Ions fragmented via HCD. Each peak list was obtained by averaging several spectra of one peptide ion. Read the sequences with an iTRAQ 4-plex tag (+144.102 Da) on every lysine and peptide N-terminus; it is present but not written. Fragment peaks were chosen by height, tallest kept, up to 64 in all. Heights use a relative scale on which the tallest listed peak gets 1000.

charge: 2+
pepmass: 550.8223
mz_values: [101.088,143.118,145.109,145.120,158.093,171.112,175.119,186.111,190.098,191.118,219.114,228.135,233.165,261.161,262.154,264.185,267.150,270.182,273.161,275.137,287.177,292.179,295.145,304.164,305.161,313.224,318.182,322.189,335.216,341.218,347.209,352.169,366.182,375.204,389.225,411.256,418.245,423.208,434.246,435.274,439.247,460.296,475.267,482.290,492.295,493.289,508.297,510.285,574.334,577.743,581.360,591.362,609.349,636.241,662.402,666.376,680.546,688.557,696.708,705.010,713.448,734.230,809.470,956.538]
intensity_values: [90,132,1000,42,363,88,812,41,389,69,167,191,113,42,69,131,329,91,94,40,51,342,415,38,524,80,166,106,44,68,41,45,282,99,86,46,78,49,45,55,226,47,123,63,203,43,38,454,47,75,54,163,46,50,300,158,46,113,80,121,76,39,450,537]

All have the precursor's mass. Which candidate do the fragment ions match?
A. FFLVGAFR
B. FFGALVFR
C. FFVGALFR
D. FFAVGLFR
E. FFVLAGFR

D, i.e. FFAVGLFR. Matched b and y ions stand at 6 for A, 6 for B, 8 for C, 12 for D and 6 for E.

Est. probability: 99%
Assignments: 175.12 [y1] | 322.19 [y2] | 435.27 [y3] | 492.30 [y4] | 591.36 [y5] | 662.40 [y6] | 809.47 [y7] | 292.18 [b1] | 439.25 [b2] | 510.29 [b3] | 609.35 [b4] | 666.38 [b5] | 158.09 [y1-NH3] | 305.16 [y2-NH3] | 418.25 [y3-NH3] | 475.27 [y4-NH3] | 574.33 [y5-NH3] | 264.19 [a1] | 411.26 [a2] | 482.29 [a3] | 581.36 [a4] | 143.12 [int AV-CO] | 171.11 [int AV] | 191.12 [int FA-CO] | 219.11 [int FA] | 228.14 [int AVG] | 233.17 [int LF-CO] | 261.16 [int LF] | 270.18 [int VGL] | 318.18 [int FAV] | 341.22 [int AVGL] | 375.20 [int FAVG] | 145.11 [cleaved tag]